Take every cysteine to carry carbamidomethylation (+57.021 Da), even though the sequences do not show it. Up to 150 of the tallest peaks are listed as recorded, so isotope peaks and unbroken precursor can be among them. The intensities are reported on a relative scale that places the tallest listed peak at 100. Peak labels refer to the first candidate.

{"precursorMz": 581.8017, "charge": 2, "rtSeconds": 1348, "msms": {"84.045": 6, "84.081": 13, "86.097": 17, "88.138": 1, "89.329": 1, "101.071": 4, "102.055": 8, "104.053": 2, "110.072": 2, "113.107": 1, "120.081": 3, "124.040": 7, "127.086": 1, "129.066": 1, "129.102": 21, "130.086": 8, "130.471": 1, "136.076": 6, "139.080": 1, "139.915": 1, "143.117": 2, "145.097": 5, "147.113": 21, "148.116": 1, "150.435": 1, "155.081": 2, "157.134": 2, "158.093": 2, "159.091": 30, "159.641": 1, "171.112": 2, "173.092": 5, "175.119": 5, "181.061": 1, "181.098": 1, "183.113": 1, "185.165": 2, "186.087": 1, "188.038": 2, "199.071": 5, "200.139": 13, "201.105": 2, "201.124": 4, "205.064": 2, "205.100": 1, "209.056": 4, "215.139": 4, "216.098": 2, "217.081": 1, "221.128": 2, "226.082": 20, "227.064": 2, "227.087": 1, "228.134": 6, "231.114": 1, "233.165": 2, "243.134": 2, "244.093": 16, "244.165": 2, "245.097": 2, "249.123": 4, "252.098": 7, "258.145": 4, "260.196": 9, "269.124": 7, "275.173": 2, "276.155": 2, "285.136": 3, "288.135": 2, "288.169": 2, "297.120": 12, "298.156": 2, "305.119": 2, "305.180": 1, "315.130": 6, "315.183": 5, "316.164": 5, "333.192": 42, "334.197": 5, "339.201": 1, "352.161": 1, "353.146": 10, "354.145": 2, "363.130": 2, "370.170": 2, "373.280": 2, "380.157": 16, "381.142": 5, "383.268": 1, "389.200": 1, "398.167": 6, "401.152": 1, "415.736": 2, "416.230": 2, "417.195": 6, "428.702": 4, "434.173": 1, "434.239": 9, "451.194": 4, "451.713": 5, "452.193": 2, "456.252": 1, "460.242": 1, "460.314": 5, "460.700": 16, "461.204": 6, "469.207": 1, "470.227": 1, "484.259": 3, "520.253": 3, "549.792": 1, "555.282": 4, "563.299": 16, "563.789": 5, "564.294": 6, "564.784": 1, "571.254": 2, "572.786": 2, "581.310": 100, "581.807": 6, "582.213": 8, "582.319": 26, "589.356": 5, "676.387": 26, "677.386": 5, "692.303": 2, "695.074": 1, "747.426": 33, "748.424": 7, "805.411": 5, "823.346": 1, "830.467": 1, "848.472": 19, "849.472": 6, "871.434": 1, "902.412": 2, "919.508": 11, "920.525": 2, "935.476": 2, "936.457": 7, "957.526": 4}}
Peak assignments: 147.11 [y1 +K], 260.20 [y2 +L], 373.28 [y3 +I], 460.31 [y4 +S], 589.36 [y5 +E], 676.39 [y6 +S], 747.43 [y7 +A], 848.47 [y8 +T], 919.51 [y9 +A], 244.09 [b2 +EN], 315.13 [b3 +A], 129.10 [y1-H2O], 130.09 [y1-NH3], 830.47 [y8-H2O], 415.74 [y8-H2O++], 416.23 [y8-NH3++], 226.08 [b2-H2O], 227.06 [b2-NH3], 297.12 [b3-H2O], 398.17 [b4-H2O], 469.21 [b5-H2O], 102.06 [a1], 216.10 [a2], 417.20 [int. SESI], 84.05 [immonium E-H2O], 84.08 [immonium K-NH3], 86.10 [immonium L/I], 148.12 [y1 isotope], 227.09 [b2-H2O isotope], 245.10 [b2 isotope], 677.39 [y6 isotope], 748.42 [y7 isotope], 849.47 [y8 isotope]
Sequence: ENATASESILK
ID confidence: 0.99
Alternative assignments: nothing close
Modified residues: none
Molecular formula: C48H83N13O20
Calculated monoisotopic mass: 1161.5877 Da
Precursor error: +1.0 ppm
Matched intensity: 35%
Protein: Programmed cell death protein 4 (PSYICH_LOCUS12890, A0A9P0D8A5)
Residues: 28-38
Neutral mass: 1161.589 Da
Order not fixed by the main ion series: E1-N2

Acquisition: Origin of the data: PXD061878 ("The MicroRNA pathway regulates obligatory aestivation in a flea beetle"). The sample derives from Psylliodes chrysocephalus. Experimental condition: material: whole body, adult females (pool of 4). Digest: trypsin. These are HCD spectra acquired on Q Exactive.